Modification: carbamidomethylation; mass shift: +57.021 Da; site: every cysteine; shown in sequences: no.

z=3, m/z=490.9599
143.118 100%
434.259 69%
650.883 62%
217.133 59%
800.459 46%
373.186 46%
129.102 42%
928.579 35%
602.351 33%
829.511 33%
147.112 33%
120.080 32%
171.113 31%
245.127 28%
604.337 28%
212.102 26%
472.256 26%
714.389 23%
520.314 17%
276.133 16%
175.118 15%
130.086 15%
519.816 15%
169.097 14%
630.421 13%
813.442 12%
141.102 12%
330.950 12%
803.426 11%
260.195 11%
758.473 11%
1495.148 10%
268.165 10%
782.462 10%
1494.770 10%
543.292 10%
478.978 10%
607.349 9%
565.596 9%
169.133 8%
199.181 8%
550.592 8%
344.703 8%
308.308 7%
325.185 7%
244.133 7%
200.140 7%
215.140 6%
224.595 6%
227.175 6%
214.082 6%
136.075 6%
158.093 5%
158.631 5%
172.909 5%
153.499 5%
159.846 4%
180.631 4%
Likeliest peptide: AVPFQVAQKEILK
Reliability: confident, 99%
PTMs: none | Molecular formula: C69H115N17O18 | Theoretical neutral mass: 1469.8606 Da | Matched intensity: 68% | Bond coverage: 8 of 12 | Organism: Homo sapiens | Residues the ladder does not order: A1-V2, F4-Q5, K9-I11
Peak annotations: 147.112 [y1+] | 260.195 [y2+] | 630.421 [y5+] | 758.473 [y6+] | 829.511 [y7+] | 928.579 [y8+] | 602.351 [y10++] | 650.883 [y11++] | 434.259 [y11+++] | 171.113 [b2+] | 268.165 [b3+] | 543.292 [b5+] | 129.102 [y1-H2O+] | 130.086 [y1-NH3+] | 519.816 [y9-H2O++] | 520.314 [y9-NH3++] | 143.118 [a2+] | 199.181 [internal IL-CO] | 217.133 [internal PF-CO] | 227.175 [internal IL] | 245.127 [internal PF] | 276.133 [internal FQ] | 373.186 [internal PFQ] | 472.256 [internal VPFQ] | 120.080 [imm(F)]

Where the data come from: Taxon: Homo sapiens. The peptides result from digestion with trypsin. Note that fragmentation was by HCD.